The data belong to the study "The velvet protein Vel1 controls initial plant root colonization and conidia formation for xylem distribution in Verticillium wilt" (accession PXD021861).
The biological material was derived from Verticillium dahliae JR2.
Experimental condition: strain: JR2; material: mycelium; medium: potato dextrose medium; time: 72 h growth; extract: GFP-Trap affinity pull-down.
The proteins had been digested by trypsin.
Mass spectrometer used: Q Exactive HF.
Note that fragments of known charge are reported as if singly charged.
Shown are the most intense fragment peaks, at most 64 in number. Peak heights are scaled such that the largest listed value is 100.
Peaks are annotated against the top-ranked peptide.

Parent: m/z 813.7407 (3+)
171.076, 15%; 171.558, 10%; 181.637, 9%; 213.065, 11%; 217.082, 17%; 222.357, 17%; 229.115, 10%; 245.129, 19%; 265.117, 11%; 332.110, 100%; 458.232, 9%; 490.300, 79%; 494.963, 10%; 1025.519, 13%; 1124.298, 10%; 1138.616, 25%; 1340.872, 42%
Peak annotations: y4 = 490.300, y9 = 1025.519, y10 +I = 1138.616, b2 +TD = 217.082, b3 +D = 332.110, int(PF) = 245.129, int(YT) = 265.117
Proposed sequence: TDDLYTEINHVISTFAEPFVK
Probability: 90%
Elemental formula: C112H167N25O36 | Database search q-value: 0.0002 | Measured neutral mass: 2438.200 Da | Stretches of unproven order: T1-D2, L4-V11, S13-E17, P18-K21